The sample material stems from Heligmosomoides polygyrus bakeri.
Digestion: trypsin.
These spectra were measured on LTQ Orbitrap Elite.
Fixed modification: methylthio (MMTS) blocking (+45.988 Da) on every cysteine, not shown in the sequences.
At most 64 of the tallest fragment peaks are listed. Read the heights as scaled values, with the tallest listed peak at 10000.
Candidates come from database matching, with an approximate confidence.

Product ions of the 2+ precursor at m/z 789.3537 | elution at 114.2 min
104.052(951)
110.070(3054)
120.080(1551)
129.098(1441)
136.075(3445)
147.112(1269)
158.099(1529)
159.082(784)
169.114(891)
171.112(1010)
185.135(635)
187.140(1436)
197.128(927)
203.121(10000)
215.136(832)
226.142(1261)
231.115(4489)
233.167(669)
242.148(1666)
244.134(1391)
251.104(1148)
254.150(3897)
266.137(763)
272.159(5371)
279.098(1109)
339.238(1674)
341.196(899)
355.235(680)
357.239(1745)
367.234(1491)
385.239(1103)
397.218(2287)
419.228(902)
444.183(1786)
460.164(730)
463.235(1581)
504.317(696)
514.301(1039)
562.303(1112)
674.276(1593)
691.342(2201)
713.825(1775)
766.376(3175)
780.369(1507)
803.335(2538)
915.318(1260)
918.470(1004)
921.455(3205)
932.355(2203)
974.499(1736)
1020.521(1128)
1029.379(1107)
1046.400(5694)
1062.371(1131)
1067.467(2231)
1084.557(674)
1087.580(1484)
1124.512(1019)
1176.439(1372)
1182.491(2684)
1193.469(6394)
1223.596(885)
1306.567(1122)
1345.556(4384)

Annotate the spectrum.
397.218 y3, 674.276 y5, 932.355 y7, 1046.400 y8, 1193.469 y9, 1306.567 y10, 171.112 b2, 272.159 b3, 385.239 b4, 242.148 y2-H2O, 915.318 y7-NH3, 1029.379 y8-NH3, 1176.439 y9-NH3, 254.150 b3-H2O, 367.234 b4-H2O, 514.301 b5-H2O, 419.228 int(GTLF), 110.070 immonium H, 120.080 immonium F

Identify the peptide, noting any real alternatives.
#1 LGTLFNEECQHQL (prob. 90%)

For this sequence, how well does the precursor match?
The error is -5.4 ppm, given a calculated m/z of 789.3580.

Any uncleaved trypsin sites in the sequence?
None were missed.

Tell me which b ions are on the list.
b2, b3 and b4.